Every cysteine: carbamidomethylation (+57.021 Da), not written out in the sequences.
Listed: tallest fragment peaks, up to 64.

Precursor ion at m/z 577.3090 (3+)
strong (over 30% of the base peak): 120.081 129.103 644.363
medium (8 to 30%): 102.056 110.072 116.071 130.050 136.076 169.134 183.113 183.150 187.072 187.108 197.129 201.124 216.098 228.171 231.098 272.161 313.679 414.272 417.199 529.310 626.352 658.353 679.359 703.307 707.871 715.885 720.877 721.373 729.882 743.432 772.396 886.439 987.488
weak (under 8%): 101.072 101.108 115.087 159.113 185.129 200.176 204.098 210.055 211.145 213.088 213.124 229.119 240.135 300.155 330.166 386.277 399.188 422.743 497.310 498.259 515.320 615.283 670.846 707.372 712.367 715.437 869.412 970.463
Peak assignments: 101.11: a_1, 102.06: imm E, 159.11: int VS-CO, 169.13: int PV-CO, 183.11: int VT-H2O, 187.11: int VS, 197.13: int PV, 200.18: a_2, 201.12: int VT, 211.15: b_2-NH3, 213.09: int TE-H2O, 216.10: int TN, 228.17: b_2, 229.12: int EV, 231.10: int TE, 272.16: y_3, 313.68: b_6-H2O^2+, 330.17: int VTE, 386.28: a_4, 414.27: b_4, 417.20: int SVTE, 422.74: b_8^2+, 497.31: b_5-H2O, 515.32: b_5, 529.31: y_5, 626.35: b_6-H2O, 644.36: b_6, 658.35: y_6, 670.85: b_12-NH3^2+, 679.36: b_12^2+, 715.44: a_7, 720.88: b_13-H2O^2+, 721.37: b_13-NH3^2+, 729.88: b_13^2+, 743.43: b_7, 772.40: y_7, 869.41: y_8-NH3, 886.44: y_8, 970.46: y_9-NH3, 987.49: y_9
Suggested sequence: KVSVTEVTNNERTPVG (prob. 99%)
Modified residues: none
Calculated monoisotopic mass: 1728.9006 Da
Precursor error: +2.6 ppm
Backbone bonds with an ion: 11 of 15
Measured neutral mass: 1728.905 Da
Order taken from the database: K1-V2, S3-V4, P14-G16

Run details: organism=Macrostomum lignano. Conditions of this sample: strain: DV1; material: tail tissue; extract: deglycosylated. Peptides were produced with Lys-N as the protease. Fragmentation: HCD; instrument: Q Exactive.